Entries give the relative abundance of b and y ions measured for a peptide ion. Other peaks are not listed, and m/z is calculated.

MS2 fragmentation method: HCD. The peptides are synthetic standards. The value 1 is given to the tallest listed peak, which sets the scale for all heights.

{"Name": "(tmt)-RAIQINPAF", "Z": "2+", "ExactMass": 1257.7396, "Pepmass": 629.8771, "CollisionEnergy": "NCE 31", "mass_to_charge": [166.086,237.123,334.176,349.729,386.271,406.271,448.219,457.308,463.293,511.819,547.338,570.393,698.451,811.535,925.578,1093.668], "ab": [0.030,0.050,0.360,0.110,0.020,0.100,0.040,0.010,1.000,0.560,0.680,0.040,0.130,0.140,0.780,0.020], "ion": ["y1","y2","y3","b4(2+)","b1","b5(2+)","y4","b2","b6(2+)","b7(2+)","b8(2+)","b3","b4","b5","b6","b8"]}

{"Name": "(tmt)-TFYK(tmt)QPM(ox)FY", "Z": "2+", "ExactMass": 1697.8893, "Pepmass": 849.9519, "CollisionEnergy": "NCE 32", "mass_to_charge": [329.150,331.218,476.185,478.286,499.807,563.837,573.238,612.363,641.350,685.881,701.296,759.415,998.608,1058.554,1126.666,1221.618,1368.686], "ab": [0.060,0.200,0.020,0.170,0.200,1.000,0.140,0.140,0.170,0.310,0.010,0.180,0.210,0.050,0.420,0.020,0.050], "ion": ["y2","b1","y3","b2","b4(2+)","b5(2+)","y4","b6(2+)","b3","b7(2+)","y5","b8(2+)","b4","y6","b5","y7","y8"]}

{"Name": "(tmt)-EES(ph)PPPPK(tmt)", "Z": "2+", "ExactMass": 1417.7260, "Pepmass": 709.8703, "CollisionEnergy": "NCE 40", "mass_to_charge": [334.221,359.213,376.276,382.747,473.328,488.255,570.381,667.434,764.487], "ab": [0.030,0.370,0.480,0.050,0.390,0.330,1.000,0.780,0.510], "ion": ["y4(2+)","b1","y1","y5(2+)","y2","b2","y3","y4","y5"]}

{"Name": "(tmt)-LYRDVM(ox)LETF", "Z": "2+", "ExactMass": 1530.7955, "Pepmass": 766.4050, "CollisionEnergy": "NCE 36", "mass_to_charge": [166.086,267.134,343.254,438.761,506.318,512.278,568.820,633.342,662.419,683.866,777.446,876.514,1023.549,1265.676], "ab": [0.936,1.000,0.489,0.319,0.234,0.362,0.128,0.510,0.064,0.234,0.468,0.277,0.106,0.106], "ion": ["y1","y2","b1","b5(2+)","b2","b6(2+)","b7(2+)","b8(2+)","b3","b9(2+)","b4","b5","b6","b8"]}

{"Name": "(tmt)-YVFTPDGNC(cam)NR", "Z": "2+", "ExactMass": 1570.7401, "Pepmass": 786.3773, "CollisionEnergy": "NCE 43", "mass_to_charge": [175.119,289.162,393.234,449.193,467.196,492.302,563.235,620.257,639.370,735.284,740.418,832.337,933.384,952.498,1009.519,1080.453,1123.562,1179.521], "ab": [0.290,0.080,0.960,0.050,0.010,0.540,0.020,1.000,0.330,0.040,0.180,0.110,0.030,0.040,0.010,0.040,0.010,0.040], "ion": ["y1","y2","b1","y3","y8(2+)","b2","y4","y5","b3","y6","b4","y7","y8","b6","b7","y9","b8","y10"]}

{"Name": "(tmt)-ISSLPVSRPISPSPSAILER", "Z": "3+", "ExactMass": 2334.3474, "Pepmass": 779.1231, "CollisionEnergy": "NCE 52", "mass_to_charge": [175.119,301.187,304.162,343.254,393.229,417.246,430.286,517.318,530.330,535.332,601.367,630.402,683.916,688.399,727.455,775.959,785.452,826.524,872.484,903.520,913.556,969.536,1056.568,1266.705], "ab": [1.000,0.070,0.110,0.460,0.020,0.090,0.470,0.980,0.040,0.040,0.050,0.600,0.030,0.040,0.030,0.030,0.080,0.050,0.030,0.020,0.020,0.060,0.040,0.030], "ion": ["y1","y5(2+)","y2","b1","y7(2+)","y3","b2","b3","y4","b8(2+)","y5","b4","b11(2+)","y6","b5","b13(2+)","y7","b6","y8","b16(2+)","b7","y9","y10","y12"]}

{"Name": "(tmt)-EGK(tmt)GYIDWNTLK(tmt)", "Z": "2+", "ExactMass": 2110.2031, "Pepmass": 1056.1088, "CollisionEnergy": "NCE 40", "mass_to_charge": [359.213,376.276,416.234,489.360,590.407,611.348,704.450,761.409,773.492,830.514,890.530,993.577,1005.557,1106.661,1118.641,1221.688,1338.725,1407.767,1521.810], "ab": [0.290,1.000,0.090,0.370,0.300,0.400,0.190,0.130,0.260,0.250,0.490,0.480,0.130,0.170,0.080,0.920,0.080,0.050,0.130], "ion": ["b1","y1","b2","y2","y3","b7(2+)","y4","b9(2+)","b3","b4","y5","b5","y6","b6","y7","b7","y9","b8","b9"]}

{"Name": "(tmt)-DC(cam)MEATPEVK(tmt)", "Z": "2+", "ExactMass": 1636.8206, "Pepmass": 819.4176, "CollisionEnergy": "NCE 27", "mass_to_charge": [345.197,376.276,475.344,505.228,636.268,701.440,765.311,802.487,836.348,873.524,937.396,1002.567,1163.491,1262.559,1293.638], "ab": [0.270,0.530,0.350,0.130,0.200,1.000,0.460,0.250,0.380,0.310,0.780,0.120,0.160,0.160,0.100], "ion": ["b1","y1","y2","b2","b3","y4","b4","y5","b5","y6","b6","y7","b8","b9","y9"]}

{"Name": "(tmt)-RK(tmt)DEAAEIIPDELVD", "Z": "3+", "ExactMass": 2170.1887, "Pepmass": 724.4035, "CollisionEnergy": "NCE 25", "mass_to_charge": [134.045,233.113,346.197,429.782,475.240,565.340,629.861,686.403,687.320,742.945,848.985,858.556,913.507,970.049,1019.583,1484.884], "ab": [0.010,0.450,0.030,0.040,0.010,0.020,0.090,0.250,0.150,1.000,0.150,0.010,0.890,0.820,0.010,0.010], "ion": ["y1","y2","y3","b3(2+)","y4","b6(2+)","b7(2+)","b8(2+)","y6","b9(2+)","b11(2+)","b3","b12(2+)","b13(2+)","b14(2+)","b9"]}

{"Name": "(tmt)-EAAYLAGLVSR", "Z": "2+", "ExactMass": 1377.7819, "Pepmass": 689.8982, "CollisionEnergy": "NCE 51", "mass_to_charge": [175.119,262.151,359.213,361.219,430.250,474.303,501.287,531.325,602.362,664.350,715.446,777.434,848.472,878.509,905.493,949.547,1020.584], "ab": [0.450,0.120,0.600,0.040,0.570,0.040,1.000,0.060,0.060,0.930,0.030,0.320,0.130,0.030,0.100,0.020,0.030], "ion": ["y1","y2","b1","y3","b2","y4","b3","y5","y6","b4","y7","b5","b6","y8","b7","y9","y10"]}

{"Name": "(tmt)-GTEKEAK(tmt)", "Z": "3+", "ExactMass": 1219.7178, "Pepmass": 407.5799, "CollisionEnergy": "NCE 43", "mass_to_charge": [287.192,376.276,388.239,447.313,517.282,576.355,645.377,845.457], "ab": [0.460,1.000,0.640,0.780,0.390,0.250,0.080,0.050], "ion": ["b1","y1","b2","y2","b3","y3","b4","b6"]}

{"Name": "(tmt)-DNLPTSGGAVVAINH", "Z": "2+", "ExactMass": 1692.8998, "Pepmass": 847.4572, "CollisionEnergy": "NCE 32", "mass_to_charge": [156.077,270.120,345.197,383.204,454.241,459.240,513.272,553.309,572.324,652.378,669.377,770.425,837.458,857.457,914.478,971.500,1025.537,1042.537,1122.590,1141.605,1240.673,1311.711,1424.795,1538.838], "ab": [1.000,0.970,0.130,0.230,0.310,0.250,0.030,0.110,0.630,0.020,0.060,0.090,0.010,0.060,0.040,0.090,0.010,0.360,0.050,0.300,0.210,0.230,0.080,0.040], "ion": ["y1","y2","b1","y3","y4","b2","y11(2+)","y5","b3","y6","b4","b5","y9","b6","b7","b8","y11","b9","y12","b10","b11","b12","b13","b14"]}

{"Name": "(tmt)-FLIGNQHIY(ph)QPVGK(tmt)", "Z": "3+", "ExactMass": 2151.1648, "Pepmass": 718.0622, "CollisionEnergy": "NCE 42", "mass_to_charge": [376.276,377.239,433.297,490.323,520.298,532.366,576.840,603.407,629.418,660.428,698.355,757.477,774.471,902.530,1000.507,1039.589,1113.591], "ab": [0.490,0.270,0.900,0.490,0.370,0.170,0.080,0.440,1.000,0.290,0.080,0.060,0.460,0.830,0.100,0.070,0.040], "ion": ["y1","b1","y2","b2","b7(2+)","y3","b8(2+)","b3","y4","b4","b9(2+)","y5","b5","b6","y6","b7","y7"]}

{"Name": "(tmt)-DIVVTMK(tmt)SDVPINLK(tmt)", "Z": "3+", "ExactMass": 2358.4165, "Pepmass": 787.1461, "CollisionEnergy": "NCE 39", "mass_to_charge": [345.197,376.276,407.273,458.281,489.360,557.350,603.403,623.386,656.418,666.902,716.487,724.415,736.466,757.466,773.949,801.986,813.540,822.476,852.510,879.018,888.506,902.044,912.608,936.039,951.579,992.581,1008.121,1027.635,1114.667,1447.823,1546.891], "ab": [0.400,0.300,0.020,0.250,0.130,0.290,0.200,0.080,0.220,0.040,0.050,1.000,0.040,0.090,0.180,0.040,0.450,0.030,0.050,0.030,0.030,0.050,0.180,0.040,0.040,0.020,0.030,0.030,0.050,0.030,0.020], "ion": ["b1","y1","y5(2+)","b2","y2","b3","y3","b7(2+)","b4","b8(2+)","y4","b9(2+)","y9(2+)","b5","b10(2+)","y10(2+)","y5","b11(2+)","y11(2+)","b12(2+)","b6","y12(2+)","y6","b13(2+)","y13(2+)","b14(2+)","y14(2+)","y7","y8","b9","b10"]}